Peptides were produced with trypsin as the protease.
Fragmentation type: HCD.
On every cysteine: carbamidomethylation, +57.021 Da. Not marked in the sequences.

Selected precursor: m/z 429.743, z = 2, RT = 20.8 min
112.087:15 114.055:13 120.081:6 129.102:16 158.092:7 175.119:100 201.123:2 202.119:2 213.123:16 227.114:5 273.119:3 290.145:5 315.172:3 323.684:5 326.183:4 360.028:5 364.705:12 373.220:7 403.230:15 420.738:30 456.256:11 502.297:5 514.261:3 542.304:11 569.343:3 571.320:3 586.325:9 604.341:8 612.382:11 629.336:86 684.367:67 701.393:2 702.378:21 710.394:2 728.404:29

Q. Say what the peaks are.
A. 175.12 is y1 +R | 290.15 is y2 +D | 403.23 is y3 +L | 323.68 is y5++ +SR | 373.22 is y6++ +V | 114.06 is b1 +(+42.01)-A | 213.12 is b2 +V | 456.26 is b4 +SR | 569.34 is b5 +L | 684.37 is b6 +D | 158.09 is y1-NH3 | 273.12 is y2-NH3 | 542.30 is y4-NH3 | 629.34 is y5-NH3 | 315.17 is y5-NH3++ | 728.40 is y6-NH3 | 364.71 is y6-NH3++ | 420.74 is p-H2O++ | 112.09 is R-NH3 immonium

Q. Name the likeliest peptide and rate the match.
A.
  (+42.01)-AVSRLDR (prob. 0.99)